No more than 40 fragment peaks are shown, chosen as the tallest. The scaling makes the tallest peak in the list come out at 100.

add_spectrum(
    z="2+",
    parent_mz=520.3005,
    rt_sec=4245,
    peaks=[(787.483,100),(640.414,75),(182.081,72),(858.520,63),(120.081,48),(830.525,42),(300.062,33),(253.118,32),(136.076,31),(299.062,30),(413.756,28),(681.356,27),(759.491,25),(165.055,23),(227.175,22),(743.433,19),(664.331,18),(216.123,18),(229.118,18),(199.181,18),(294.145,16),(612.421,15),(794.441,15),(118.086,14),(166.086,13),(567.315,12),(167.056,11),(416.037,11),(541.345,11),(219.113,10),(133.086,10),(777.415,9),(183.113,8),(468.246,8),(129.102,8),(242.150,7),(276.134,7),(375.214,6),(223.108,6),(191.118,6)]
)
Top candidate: VRLATVFAY, probability 99%
Molecular formula: C50H78N12O12
Explained intensity: 56%
Cleavages seen: 4 of 8
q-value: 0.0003
Protein: Putative transmembrane protein INAFM2 (INAFM2, P0DMQ5)
Location: 34-42
Protein's organism: Homo sapiens
Stretches of unproven order: V1-T5
Peak identities:
y1	182.081
y2	253.118
b5	541.345
b6	640.414
b7	787.483
b8	858.520
a6	612.421
a7	759.491
a8	830.525
FA-CO internal	191.118
FA internal	219.113
F immonium	120.081
Y immonium	136.076

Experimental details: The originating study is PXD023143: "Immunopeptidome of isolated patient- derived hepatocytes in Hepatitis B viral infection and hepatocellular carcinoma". Derived from Homo sapiens. Conditions of this sample: extract: HLA-I bound peptides (immunoprecipitation). No protease was added before measurement. MS/MS on Orbitrap Fusion Lumos, fragmentation by HCD.